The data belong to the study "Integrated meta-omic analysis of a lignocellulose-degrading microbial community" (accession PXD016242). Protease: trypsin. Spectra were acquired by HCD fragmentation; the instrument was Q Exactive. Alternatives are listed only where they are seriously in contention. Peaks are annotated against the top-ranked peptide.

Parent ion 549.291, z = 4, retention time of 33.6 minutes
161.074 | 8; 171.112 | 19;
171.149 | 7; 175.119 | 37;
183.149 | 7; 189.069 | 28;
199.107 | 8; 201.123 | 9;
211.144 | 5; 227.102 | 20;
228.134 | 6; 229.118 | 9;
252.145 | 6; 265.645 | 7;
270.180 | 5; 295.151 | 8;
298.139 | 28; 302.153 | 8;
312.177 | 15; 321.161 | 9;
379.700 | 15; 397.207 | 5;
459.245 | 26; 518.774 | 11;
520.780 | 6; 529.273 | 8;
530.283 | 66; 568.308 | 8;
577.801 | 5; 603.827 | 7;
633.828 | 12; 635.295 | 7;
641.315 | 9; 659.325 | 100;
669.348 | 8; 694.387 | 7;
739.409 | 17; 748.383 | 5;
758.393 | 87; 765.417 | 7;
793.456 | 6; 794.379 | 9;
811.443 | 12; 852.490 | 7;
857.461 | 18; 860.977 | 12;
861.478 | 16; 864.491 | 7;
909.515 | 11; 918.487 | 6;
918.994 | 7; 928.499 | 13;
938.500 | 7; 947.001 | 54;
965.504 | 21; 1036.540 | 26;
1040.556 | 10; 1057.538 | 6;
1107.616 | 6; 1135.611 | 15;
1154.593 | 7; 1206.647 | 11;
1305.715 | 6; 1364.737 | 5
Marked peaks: a2 = 161.074 | internal-GI = 171.112 | y1 = 175.119 | internal-PL-CO = 183.149 | b2 = 189.069 | internal-PE-CO = 199.107 | internal-VT = 201.123 | internal-PL = 211.144 | internal-PE = 227.102 | internal-GIG = 228.134 | internal-VE = 229.118 | y4 2+ = 265.645 | internal-AVV = 270.180 | y2-NH3 = 295.151 | internal-PEA = 298.139 | b3 = 302.153 | y2 = 312.177 | y5-H2O 2+ = 321.161 | y6 2+ = 379.700 | internal-PEAV = 397.207 | y3 = 459.245 | b10 2+ = 520.780 | y9 2+ = 529.273 | y4 = 530.283 | y10 2+ = 577.801 | b12 2+ = 633.828 | y5-H2O = 641.315 | y5 = 659.325 | b13 2+ = 669.348 | y6 = 758.393 | y14 2+ = 811.443 | y7 = 857.461 | y15 2+ = 860.977 | y15 2+ isotope = 861.478 | y16 2+ = 918.487 | y16 2+ isotope = 918.994 | y8 = 928.499 | y17 2+ = 947.001 | b10 = 1040.556 | y9 = 1057.538 | y10 = 1154.593 | y12 = 1364.737
Proposed peptides:
1. MGIGDVTRPLPEAVVEAFHR: 99%
Molecular formula: C97H156N28O28S | Calculated mass: 2193.1365 Da | Matched intensity: 78% | Cleavages seen: 16 of 19 | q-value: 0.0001 | Protein: LL-diaminopimelate aminotransferase (dapL, O26158) | Location: 39-58 | Species: Methanothermobacter thermautotrophicus | Precursor neutral mass: 2193.135 Da | Order not shown by the fragments: M1-G2, T7-R8, P9-L10